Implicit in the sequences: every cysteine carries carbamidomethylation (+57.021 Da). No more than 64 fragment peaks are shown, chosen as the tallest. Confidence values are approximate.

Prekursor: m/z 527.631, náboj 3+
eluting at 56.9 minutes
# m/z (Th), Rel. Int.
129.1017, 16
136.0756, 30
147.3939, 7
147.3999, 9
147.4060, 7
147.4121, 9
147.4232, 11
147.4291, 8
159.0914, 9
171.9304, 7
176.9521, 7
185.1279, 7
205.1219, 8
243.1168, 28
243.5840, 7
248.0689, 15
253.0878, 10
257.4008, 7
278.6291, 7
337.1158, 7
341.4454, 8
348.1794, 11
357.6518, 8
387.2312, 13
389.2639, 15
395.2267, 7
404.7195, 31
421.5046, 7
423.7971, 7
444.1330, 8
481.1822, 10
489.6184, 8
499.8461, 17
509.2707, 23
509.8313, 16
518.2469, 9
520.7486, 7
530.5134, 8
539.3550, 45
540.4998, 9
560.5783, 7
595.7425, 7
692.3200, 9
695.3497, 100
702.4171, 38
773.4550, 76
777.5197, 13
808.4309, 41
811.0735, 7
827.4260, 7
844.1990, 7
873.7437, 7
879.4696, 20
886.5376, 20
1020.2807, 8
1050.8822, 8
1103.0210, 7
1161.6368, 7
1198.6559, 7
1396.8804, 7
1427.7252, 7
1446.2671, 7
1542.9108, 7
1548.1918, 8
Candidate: KPSLLYALWNTFK (0.99)
Calculated mass: 1579.8762 Da | Cleavages seen: 6 of 12 | Measured neutral mass: 1579.871 Da
Labelled peaks: y5 = 695.3497, b7 = 773.4550, b5 = 539.3550, y6 = 808.4309, b6 = 702.4171, y6^2+ = 404.7195, imm Y = 136.0756, y4 = 509.2707, y7 = 879.4696, b8 = 886.5376, y1-H2O = 129.1017, b7^2+ = 387.2312, y5^2+ = 348.1794, imm W = 159.0914, int AL = 185.1279, y3 = 395.2267

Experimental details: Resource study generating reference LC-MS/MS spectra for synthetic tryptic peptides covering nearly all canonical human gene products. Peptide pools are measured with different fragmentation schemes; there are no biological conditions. Sample details: run type: standard. Fragmentation: HCD. Origin: chemical peptide synthesis.